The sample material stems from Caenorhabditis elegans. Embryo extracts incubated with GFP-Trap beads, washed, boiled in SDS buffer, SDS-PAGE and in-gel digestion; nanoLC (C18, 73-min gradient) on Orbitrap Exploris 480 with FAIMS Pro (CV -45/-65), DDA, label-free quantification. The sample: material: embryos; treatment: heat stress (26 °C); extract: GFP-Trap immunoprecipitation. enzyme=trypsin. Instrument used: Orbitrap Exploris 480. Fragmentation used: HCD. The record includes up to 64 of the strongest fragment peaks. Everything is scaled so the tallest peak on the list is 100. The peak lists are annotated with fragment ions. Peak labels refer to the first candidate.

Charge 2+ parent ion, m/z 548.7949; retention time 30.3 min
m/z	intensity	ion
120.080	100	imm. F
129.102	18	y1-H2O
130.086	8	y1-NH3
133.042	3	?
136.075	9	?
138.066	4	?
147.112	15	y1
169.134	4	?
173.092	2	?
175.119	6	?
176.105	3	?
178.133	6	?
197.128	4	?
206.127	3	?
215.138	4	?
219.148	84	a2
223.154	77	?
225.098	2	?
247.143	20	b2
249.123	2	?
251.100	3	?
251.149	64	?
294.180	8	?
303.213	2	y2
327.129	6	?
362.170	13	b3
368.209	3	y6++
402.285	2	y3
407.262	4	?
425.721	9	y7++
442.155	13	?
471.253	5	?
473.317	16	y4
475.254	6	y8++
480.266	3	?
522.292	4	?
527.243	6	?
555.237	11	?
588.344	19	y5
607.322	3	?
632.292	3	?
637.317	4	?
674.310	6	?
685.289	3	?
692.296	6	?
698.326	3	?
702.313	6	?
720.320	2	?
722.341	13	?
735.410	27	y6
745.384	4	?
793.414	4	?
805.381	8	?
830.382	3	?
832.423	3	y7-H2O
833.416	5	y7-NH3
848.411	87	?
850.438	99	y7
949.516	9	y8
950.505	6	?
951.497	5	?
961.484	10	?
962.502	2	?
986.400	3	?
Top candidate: FVDFDAVRK (confident)
PTMs: none | Chemical formula: C51H77N13O14 | Mass error: +3.6 ppm | Share of listed intensity explained: 51% | Bond coverage: 8 of 8 | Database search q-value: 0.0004 | Organism: Caenorhabditis elegans | Observed mass: 1095.575 Da | Residues whose order the peaks leave open: none